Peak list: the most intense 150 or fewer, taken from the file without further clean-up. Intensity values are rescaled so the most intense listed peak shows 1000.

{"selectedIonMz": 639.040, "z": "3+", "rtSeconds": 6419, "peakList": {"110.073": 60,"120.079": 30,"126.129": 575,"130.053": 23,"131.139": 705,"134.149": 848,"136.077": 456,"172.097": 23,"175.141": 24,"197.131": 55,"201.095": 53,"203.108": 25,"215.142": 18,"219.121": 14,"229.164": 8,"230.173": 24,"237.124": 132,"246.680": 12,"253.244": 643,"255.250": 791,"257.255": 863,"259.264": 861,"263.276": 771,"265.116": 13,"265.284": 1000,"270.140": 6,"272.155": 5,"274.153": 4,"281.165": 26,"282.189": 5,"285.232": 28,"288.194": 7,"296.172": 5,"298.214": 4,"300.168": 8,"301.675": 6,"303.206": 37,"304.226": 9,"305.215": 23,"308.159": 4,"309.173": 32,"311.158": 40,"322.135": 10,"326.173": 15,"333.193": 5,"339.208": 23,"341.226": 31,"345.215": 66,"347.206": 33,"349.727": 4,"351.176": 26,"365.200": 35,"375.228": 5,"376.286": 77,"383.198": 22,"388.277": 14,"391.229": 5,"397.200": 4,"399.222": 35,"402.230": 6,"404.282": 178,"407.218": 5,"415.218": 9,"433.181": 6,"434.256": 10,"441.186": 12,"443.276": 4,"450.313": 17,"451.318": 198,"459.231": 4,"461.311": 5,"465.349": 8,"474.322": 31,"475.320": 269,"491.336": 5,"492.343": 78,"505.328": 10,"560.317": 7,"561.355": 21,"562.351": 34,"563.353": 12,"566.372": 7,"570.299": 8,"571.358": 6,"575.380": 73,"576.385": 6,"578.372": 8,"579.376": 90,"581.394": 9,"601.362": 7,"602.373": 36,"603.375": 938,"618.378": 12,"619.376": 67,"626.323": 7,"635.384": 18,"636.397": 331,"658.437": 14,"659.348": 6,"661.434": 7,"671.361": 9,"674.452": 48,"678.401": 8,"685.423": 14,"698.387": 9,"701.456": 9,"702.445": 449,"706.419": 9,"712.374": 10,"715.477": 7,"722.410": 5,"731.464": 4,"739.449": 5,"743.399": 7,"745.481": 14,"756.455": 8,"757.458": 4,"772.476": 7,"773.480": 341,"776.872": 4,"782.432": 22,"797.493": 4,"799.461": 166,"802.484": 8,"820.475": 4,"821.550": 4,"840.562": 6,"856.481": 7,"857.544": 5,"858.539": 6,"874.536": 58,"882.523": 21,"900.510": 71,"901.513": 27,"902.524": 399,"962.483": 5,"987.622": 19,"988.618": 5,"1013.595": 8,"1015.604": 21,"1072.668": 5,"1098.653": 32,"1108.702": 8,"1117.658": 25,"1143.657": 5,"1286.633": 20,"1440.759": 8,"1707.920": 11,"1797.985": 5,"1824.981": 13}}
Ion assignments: 126.13 is tag reporter, 131.14 is tag reporter, 134.15 is tag reporter, 136.08 is immonium Y, 305.22 is whole tag, 376.29 is a1+, 404.28 is b1+, 415.22 is int AEIT, 451.32 is y1+, 475.32 is b2+, 562.35 is y2-NH3+, 563.35 is y2-NH3+ M+1, 575.38 is a3+, 576.39 is a3+ M+1, 579.38 is y2+, 603.38 is b3+, 619.38 is y3-NH3+, 636.40 is y3+, 674.45 is a4+, 685.42 is b4-NH3+, 702.45 is b4+, 745.48 is a5+, 756.46 is b5-NH3+, 757.46 is b5-NH3+ M+1, 773.48 is b5+, 782.43 is y4-NH3+, 799.46 is y4+, 900.51 is y5+, 901.51 is y5+ M+1, 902.52 is b6+, 1013.60 is y6+, 1015.60 is b7+, 1098.65 is b8-H2O+
ID: [+304.2071]-VAQVAEITYGQK[+304.2071] (confidence 99%)
Elemental formula: C74[13C]14H145N17[15N]4O25 | Intensity explained: 49% | Bonds covered: 11 of 11 | Protein: Erlin (Erlin2, G3H1G8) | Location: 221-232 | Species: Cricetulus griseus

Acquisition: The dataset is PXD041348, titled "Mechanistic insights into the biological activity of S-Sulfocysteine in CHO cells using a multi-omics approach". Organism of origin: Cricetulus griseus. Experimental condition: run type: fraction series; strain: CHO-K1 GS; material: cells; extract: tryptic peptides, high pH reversed-phase fraction; fraction: fraction 3. Cleavage enzyme: trypsin. For these measurements the instrument was timsTOF Pro.